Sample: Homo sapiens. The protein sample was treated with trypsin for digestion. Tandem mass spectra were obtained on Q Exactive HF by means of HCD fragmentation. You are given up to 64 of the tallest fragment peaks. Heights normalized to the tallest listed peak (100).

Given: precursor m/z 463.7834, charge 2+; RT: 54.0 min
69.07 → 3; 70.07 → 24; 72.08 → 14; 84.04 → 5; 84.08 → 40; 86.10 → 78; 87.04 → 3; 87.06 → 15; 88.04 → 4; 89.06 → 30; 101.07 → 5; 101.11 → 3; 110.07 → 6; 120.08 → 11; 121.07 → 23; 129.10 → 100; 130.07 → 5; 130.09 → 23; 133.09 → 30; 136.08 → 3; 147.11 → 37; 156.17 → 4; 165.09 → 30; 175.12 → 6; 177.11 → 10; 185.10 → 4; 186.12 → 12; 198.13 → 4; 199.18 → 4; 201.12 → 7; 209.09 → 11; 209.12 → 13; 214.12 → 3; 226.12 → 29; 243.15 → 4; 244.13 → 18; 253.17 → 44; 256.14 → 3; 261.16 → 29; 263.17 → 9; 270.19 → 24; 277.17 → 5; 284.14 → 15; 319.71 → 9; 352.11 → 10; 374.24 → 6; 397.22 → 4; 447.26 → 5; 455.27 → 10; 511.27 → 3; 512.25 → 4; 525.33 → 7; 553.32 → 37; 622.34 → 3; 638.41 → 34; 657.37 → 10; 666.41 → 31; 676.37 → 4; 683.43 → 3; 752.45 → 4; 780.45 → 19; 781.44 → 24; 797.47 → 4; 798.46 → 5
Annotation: y1+ +K (147.11); y2+ +N (261.16); y3+ +I (374.24); y5+ +PW (657.37); b2+ +IR (270.19); b4+ +PW (553.32); b4++ (277.17); b5+ +I (666.41); b6+ +N (780.45); y1-H2O+ (129.10); y1-NH3+ (130.09); y2-H2O+ (243.15); y2-NH3+ (244.13); b2-NH3+ (253.17); a4+ (525.33); a5+ (638.41); a6+ (752.45); p-NH3++ (455.27); int PW-CO (256.14); int PW (284.14); imm(P) (70.07); imm(K-NH3) (84.08); imm(L/I) (86.10); imm(N) (87.06); imm(K) (101.11)
Best candidate: IRPWINK
Probability correct: 0.98
Modified residues: none
Calculated mass: 925.5498 Da
Error: +2.7 ppm
Explained intensity: 63%
Backbone bonds with an ion: 4 of 6
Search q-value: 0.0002
Protein match: RNA-binding protein 25 (RBM25, P49756)
Location: 771-777
Organism: Homo sapiens
Observed mass: 925.552 Da
Residues whose order the peaks leave open: I1-R2, P3-W4